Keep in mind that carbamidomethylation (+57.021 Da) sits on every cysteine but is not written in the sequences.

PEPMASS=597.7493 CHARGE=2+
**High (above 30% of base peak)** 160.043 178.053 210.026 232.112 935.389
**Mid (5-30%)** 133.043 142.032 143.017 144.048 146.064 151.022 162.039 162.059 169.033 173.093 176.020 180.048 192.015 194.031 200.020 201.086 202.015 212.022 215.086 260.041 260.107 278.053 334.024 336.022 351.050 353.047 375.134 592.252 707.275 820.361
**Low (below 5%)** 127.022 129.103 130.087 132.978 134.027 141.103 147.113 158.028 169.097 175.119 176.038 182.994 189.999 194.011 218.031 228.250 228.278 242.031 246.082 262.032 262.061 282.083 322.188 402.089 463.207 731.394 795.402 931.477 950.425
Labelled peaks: a1 = 133.043 | y1 = 175.119 | a2 = 232.112 | b2 = 260.107 | b3 = 375.134 | y3 = 463.207 | y4 = 592.252 | y5 = 707.275 | y6 = 820.361 | y7 = 935.389
Plausible peptides:
1. CVDIDECQR, probability 0.99
PTMs: only the fixed ones
Formula: C45H75N15O19S2
Calculated monoisotopic mass: 1193.4805 Da
Precursor error: +3.0 ppm
Matched intensity: 18%
Backbone bonds with an ion: 6 of 8
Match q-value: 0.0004
Measured neutral mass: 1193.484 Da

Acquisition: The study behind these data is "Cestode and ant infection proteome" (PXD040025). The sample material stems from Temnothorax nylanderi. Cleaved with trypsin. MS2 spectra: HCD, acquired on Q Exactive HF.